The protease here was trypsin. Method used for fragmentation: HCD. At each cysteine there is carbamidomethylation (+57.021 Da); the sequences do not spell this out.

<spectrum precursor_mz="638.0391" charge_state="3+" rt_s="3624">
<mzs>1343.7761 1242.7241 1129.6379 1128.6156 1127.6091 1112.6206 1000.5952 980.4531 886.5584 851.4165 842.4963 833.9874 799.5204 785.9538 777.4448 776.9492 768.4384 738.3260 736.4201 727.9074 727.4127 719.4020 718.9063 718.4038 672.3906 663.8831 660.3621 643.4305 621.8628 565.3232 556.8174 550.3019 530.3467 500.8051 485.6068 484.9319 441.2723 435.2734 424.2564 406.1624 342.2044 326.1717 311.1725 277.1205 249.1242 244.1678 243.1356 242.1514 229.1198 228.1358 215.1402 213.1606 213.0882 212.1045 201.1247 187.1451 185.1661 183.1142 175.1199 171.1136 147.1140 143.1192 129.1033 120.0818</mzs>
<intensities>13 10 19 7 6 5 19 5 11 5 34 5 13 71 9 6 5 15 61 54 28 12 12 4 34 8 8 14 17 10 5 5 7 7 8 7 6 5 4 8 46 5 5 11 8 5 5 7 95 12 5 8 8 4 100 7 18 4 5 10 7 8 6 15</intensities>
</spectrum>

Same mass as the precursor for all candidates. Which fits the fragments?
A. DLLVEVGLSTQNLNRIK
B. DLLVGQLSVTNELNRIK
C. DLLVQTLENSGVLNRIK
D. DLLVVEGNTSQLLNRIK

Pick C, DLLVQTLENSGVLNRIK.

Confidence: 99%
Peak identities:
y1-18 129.10
y1 147.11
int. LV-28 185.17
int. TL-28 187.15
a2 201.12
int. LV 213.16
int. TL 215.14
int. VQ 228.14
b2 229.12
int. LE 243.14
b3 342.20
b4 441.27
y9^2 500.81
y4 530.35
y10^2 565.32
y11^2 621.86
y5 643.43
y12-17^2 663.88
y12^2 672.39
y13-18^2 727.41
y13-17^2 727.91
y13^2 736.42
y14-18^2 776.95
y14-17^2 777.44
y14^2 785.95
y7 799.52
y15-17^2 833.99
y15^2 842.50
y8 886.56
y9 1000.60
y10-17 1112.62
y10 1129.64
y11 1242.72
y12 1343.78